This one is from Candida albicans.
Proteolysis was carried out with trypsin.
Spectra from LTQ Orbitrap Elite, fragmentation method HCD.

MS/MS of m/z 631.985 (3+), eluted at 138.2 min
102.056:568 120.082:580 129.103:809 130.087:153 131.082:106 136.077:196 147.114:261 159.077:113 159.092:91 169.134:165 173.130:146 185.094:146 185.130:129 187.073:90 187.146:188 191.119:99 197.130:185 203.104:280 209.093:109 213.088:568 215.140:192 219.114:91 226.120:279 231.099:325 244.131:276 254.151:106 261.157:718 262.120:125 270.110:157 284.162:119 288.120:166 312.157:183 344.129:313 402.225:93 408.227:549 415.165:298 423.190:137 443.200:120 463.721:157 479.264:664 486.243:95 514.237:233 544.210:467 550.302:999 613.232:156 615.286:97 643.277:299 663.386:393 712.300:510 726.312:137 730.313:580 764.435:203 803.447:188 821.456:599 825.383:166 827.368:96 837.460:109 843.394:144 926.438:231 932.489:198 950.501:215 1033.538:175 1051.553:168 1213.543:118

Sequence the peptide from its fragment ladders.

A neutral mass of 1892.933 Da follows from the precursor at m/z 631.985 with charge 3+.

y ladder, read from the C-terminal end, beginning with water plus a proton (19.018):
y1 147.114: +128.096 = K
y2 261.157: +114.043 = N
y3 408.227: +147.070 = F
y4 479.264: +71.037 = A
y5 550.302: +71.038 = A
y6 663.386: +113.084 = L/I
y7 764.435: +101.049 = T
y8 821.456: +57.021 = G
y9 950.501: +129.045 = E
y10 1051.553: +101.052 = T
MH+ minus the last y ion: 842.39 = a gap of unknown composition

b-ion series, N-terminus onward, starting at 1.007 (a proton):
b2 197.130: +196.123 = a gap that may be P + V (this step gives no order)
b3 312.157: +115.027 = D
b4 443.200: +131.043 = M
b5 514.237: +71.037 = A
b6 643.277: +129.040 = E
b7 730.313: +87.036 = S
b8 843.394: +113.081 = L/I

These steps get as far as [196.123]DMAESLTEGTLAAFNK, leaving the gaps open. Read L as L or I.

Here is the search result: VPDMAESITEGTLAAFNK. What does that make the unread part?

Gap 196.123 -> VP (196.121)
Total: 1892.919 Da calculated, 1892.933 Da from the precursor.

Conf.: 98%
Peak annotations: {"147.114": "y1+", "261.157": "y2+", "131.082": "y2++", "408.227": "y3+", "479.264": "y4+", "550.302": "y5+", "663.386": "y6+", "764.435": "y7+", "821.456": "y8+", "950.501": "y9+", "1051.553": "y10+", "197.130": "b2+", "312.157": "b3+", "443.200": "b4+", "514.237": "b5+", "643.277": "b6+", "730.313": "b7+", "843.394": "b8+", "129.103": "y1-H2O+", "130.087": "y1-NH3+", "244.131": "y2-NH3+", "803.447": "y8-H2O+", "402.225": "y8-H2O++", "932.489": "y9-H2O+", "1033.538": "y10-H2O+", "712.300": "b7-H2O+", "825.383": "b8-H2O+", "926.438": "b9-H2O+", "1213.543": "b12-H2O+", "169.134": "a2+", "284.162": "a3+", "486.243": "a5+", "615.286": "a6+", "159.077": "internal GT", "185.094": "internal PD-CO", "185.130": "internal LA", "187.073": "internal EG", "187.146": "internal IT-CO", "191.119": "internal AF-CO", "203.104": "internal TE-CO", "213.088": "internal PD", "215.140": "internal IT", "219.114": "internal AF", "231.099": "internal TE", "262.120": "internal FN", "270.110": "internal AES-H2O", "288.120": "internal AES", "344.129": "internal PDM", "415.165": "internal PDMA", "544.210": "internal PDMAE", "102.056": "immonium E", "120.082": "immonium F"}